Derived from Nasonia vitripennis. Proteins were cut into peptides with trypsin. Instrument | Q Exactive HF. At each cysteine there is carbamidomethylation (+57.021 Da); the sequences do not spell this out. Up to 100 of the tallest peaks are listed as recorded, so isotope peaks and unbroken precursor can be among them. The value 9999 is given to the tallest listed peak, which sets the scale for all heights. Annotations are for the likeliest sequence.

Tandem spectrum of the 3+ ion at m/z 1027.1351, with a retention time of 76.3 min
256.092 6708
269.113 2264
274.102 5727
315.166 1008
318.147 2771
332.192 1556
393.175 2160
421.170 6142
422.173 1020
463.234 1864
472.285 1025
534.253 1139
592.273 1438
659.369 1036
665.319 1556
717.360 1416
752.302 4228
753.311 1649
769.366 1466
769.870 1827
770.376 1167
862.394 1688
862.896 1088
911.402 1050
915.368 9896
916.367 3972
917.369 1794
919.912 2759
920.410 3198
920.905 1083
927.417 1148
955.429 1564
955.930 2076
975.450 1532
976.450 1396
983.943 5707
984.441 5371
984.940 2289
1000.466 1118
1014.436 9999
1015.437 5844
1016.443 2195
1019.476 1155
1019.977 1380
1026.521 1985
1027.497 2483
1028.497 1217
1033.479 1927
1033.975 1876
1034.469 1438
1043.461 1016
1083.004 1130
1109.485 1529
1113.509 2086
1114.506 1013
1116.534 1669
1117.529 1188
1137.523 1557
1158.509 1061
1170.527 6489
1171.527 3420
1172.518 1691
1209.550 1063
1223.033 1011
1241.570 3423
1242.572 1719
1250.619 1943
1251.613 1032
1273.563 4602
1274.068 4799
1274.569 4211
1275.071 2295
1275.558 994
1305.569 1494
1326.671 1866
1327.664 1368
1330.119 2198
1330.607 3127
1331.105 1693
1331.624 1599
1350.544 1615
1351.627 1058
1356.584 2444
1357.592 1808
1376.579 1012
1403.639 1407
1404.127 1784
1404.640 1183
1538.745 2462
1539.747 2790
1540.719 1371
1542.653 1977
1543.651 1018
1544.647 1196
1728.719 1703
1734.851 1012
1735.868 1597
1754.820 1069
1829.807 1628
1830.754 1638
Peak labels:
332.192  y3 +QGK
463.234  y4 +M
592.273  y5 +E
752.302  y6 +C
915.368  y7 +Y
1014.436  y8 +V
1113.509  y9 +V
1170.527  y10 +G
1241.570  y11 +A
1356.584  y12 +D
1542.653  y14 +GE
1728.719  y16 +GE
1158.509  y21²⁺
1223.033  y22²⁺ +E
1273.563  y23²⁺ +T
1330.119  y24²⁺ +I
1403.639  y25²⁺ +F
274.102  b3 +DSA
421.170  b4 +F
534.253  b5 +I
1000.466  b9
1137.523  b10 +H
1250.619  b11 +I
769.366  b14²⁺ +TGE
862.394  b16²⁺ +GE
919.912  b17²⁺ +D
955.429  b18²⁺ +A
983.943  b19²⁺ +G
1033.479  b20²⁺ +V
1083.004  b21²⁺ +V
315.166  y3-NH3
256.092  b3-H2O
393.175  a4
422.173  b4 M+1
753.311  y6 M+1
769.870  b14²⁺ M+1
770.376  b14²⁺ M+2
862.896  b16²⁺ M+1
916.367  y7 M+1
917.369  y7 M+2
920.410  b17²⁺ M+1
920.905  b17²⁺ M+2
955.930  b18²⁺ M+1
984.441  b19²⁺ M+1
984.940  b19²⁺ M+2
1015.437  y8 M+1
1016.443  y8 M+2
1033.975  b20²⁺ M+1
1034.469  b20²⁺ M+2
1114.506  y9 M+1
1171.527  y10 M+1
1242.572  y11 M+1
1251.613  b11 M+1
1274.068  y23²⁺ M+1
1274.569  y23²⁺ M+2
1275.071  y23²⁺ M+3
1357.592  y12 M+1
1543.651  y14 M+1
1544.647  y14 M+2
Possible sequences:
1. DSAFITEVHHITGEGEDAGVVYCEMQGK	secure, 99%
Chemical formula: C131H199N35O47S2
Theoretical neutral mass: 3078.3699 Da
Bonds covered: 20 of 27
Order not shown by the fragments: D1-A3, V8-H9, G13-E14, G15-E16, Q26-K28